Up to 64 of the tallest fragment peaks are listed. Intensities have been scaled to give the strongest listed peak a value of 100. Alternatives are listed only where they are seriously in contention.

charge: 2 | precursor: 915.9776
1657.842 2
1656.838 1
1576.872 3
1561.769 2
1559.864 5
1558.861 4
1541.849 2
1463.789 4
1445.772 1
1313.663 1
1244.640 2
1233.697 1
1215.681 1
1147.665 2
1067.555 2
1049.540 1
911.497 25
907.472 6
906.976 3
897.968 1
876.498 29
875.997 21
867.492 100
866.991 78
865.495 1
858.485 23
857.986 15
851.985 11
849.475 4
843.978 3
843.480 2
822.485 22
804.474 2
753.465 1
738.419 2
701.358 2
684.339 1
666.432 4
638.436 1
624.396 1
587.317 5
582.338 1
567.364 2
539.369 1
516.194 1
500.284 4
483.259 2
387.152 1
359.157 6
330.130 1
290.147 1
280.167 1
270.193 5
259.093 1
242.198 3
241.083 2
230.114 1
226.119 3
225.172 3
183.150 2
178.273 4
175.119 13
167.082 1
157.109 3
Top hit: RIPSIVSS(ph)PLNSPLDR
Confidence: 0.98
Alternative assignments: none close
Modifications: phosphorylation on S8 | Formula: C76H132N23O27P | Cleavages seen: 10 of 15 | Precursor neutral mass: 1829.941 Da | Order taken from the database: R1-I2, P3-I5, P9-L10, P13-L14
Ion assignments: y1 (175.119); y2 (290.147); y4 (500.284); y5 (587.317); y6 (701.358); y8 (911.497); y14 (1561.769); b2 (270.193); b5 (567.364); b6 (666.432); b7 (753.465); b11 (1244.640); b15 (1656.838); y1-H2O (157.109); y4-NH3 (483.259); y6-NH3 (684.339); y10-H3PO4 (1067.555); y14-H3PO4 (1463.789); y15-H3PO4 (1576.872); b8-H3PO4 (822.485); b12-H3PO4 (1233.697); b12-H2O (1313.663); b15-H3PO4 (1558.861); a2 (242.198); a5 (539.369); a6 (638.436); precursor-H3PO4²⁺ (866.991); precursor-H2O²⁺ (906.976); precursor-NH3²⁺ (907.472); precursor-H3PO4²⁺ iso1 (867.492); b15-H3PO4 iso1 (1559.864); b15 iso1 (1657.842)

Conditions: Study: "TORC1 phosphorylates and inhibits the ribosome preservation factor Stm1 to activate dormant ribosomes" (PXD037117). The study covers Saccharomyces cerevisiae and Homo sapiens. Conditions of this sample: extract: phosphopeptides (Fe(III)-IMAC enrichment). Instrument = Orbitrap Fusion Lumos.